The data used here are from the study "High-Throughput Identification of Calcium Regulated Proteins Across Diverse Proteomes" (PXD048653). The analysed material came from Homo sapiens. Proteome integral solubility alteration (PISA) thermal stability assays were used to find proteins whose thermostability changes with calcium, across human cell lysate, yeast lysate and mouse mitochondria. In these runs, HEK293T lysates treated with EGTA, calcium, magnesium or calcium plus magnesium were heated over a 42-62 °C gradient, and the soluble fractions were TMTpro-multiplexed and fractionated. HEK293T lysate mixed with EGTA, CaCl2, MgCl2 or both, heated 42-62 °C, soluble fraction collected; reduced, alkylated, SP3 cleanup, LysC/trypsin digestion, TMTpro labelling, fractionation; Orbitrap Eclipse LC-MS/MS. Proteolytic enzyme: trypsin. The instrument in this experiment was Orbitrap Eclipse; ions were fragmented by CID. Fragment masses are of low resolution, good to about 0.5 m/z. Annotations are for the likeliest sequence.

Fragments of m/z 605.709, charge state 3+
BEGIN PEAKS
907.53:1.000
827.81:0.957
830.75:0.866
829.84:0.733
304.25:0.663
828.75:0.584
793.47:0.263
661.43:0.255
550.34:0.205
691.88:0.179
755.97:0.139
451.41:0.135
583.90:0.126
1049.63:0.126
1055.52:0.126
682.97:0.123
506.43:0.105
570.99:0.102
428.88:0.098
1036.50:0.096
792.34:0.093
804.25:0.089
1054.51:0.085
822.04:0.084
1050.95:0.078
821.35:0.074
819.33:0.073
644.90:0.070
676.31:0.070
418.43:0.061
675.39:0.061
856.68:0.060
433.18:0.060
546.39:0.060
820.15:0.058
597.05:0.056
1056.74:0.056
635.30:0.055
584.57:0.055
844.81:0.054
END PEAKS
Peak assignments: 691.88 = y6(2+), 451.41 = y1, 682.97 = b6(2+) or y6-18(2+), 506.43 = y3(2+), 570.99 = y4(2+), 804.25 = b4, 675.39 = b3, 433.18 = b1, 546.39 = b2, 635.30 = y5(2+)
Match: (+304.21)-QLEEQK(+304.21)K(+304.21)
Match confidence: fairly confident, 90%
Modifications: a TMTpro tag on the N-terminus, a TMTpro tag on K6 and a TMTpro tag on K7
Intensity explained: 12%
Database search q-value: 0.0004
Order not fixed by the main ion series: Q5-K6